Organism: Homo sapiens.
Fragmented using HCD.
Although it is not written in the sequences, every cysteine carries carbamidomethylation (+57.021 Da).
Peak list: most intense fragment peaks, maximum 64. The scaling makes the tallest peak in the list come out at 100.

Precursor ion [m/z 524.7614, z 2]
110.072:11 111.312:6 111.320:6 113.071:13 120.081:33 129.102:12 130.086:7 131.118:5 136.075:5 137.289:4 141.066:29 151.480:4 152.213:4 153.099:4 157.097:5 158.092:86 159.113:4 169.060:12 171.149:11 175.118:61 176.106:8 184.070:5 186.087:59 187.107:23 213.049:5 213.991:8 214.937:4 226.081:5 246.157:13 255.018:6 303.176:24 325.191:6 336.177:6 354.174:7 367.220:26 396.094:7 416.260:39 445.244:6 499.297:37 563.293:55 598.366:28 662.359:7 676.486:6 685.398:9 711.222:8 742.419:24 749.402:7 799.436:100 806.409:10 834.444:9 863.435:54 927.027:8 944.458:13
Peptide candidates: {"NAGGSVM[+15.9949]IQR": "99%"}
Chemical formula: C41H73N15O15S
Mass error: -4.7 ppm
Share of listed intensity explained: 67%
Neutral mass: 1047.508 Da
Order not shown by the fragments: N1-A2
Peaks accounted for: y(8)-CH4SO 799.436 | a(2) 158.092 | y(1) 175.118 | b(2) 186.087 | y(4) 563.293 | y(8) 863.435 | y(3) 416.260 | y(4)-CH4SO 499.297 | y(5)-CH4SO 598.366 | y(2) 303.176 | y(7)-CH4SO 742.419 | internal-SV 187.107 | b(2)-NH3 169.060 | y(7) 806.409 | y(6)-CH4SO 685.398 | y(6) 749.402 | y(5) 662.359 | b(3)-NH3 226.081 | internal-SV-CO 159.113